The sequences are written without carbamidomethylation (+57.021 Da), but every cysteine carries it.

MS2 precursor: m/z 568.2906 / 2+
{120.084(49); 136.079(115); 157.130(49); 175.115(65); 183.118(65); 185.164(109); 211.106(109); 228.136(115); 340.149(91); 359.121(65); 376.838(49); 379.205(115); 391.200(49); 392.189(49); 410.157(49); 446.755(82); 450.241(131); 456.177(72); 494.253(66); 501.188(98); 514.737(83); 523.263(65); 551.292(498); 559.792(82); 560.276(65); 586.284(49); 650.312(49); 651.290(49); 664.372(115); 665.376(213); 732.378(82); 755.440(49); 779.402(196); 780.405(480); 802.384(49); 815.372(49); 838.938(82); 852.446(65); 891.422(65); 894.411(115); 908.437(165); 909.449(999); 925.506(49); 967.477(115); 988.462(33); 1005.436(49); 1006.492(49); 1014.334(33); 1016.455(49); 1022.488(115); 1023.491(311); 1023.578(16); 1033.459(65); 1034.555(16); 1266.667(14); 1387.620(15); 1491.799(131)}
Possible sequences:
  LNEDLTAGFR | 99%
PTMs: none
Elemental formula: C49H78N14O17
Calculated mass: 1134.5669 Da
Mass error: -0.3 ppm
Backbone bonds with an ion: 8 of 9
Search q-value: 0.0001
Source protein: V-type proton ATPase catalytic subunit A (CEY00_Acc17572, A0A2R6QF46)
Taxon: Actinidia chinensis
Residues the ladder does not order: G8-F9
Annotated peaks: 175.12 is y(1) | 211.11 is b(2)-NH3 | 228.14 is b(2) | 340.15 is b(3)-NH3 | 379.21 is y(3) | 450.24 is y(4) | 551.29 is y(5) | 664.37 is y(6) | 779.40 is y(7) | 891.42 is y(8)-NH3 | 908.44 is y(8) | 1022.49 is y(9)

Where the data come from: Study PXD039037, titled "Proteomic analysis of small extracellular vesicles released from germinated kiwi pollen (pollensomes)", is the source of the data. The analysed material came from Actinidia chinensis. Conditions of this sample: material: extracellular vesicles from pollen; treatment: germinated pollen; medium: germination medium (10% sucrose, boric acid, calcium nitrate). The protease here was trypsin. Analysis was carried out on TripleTOF 6600.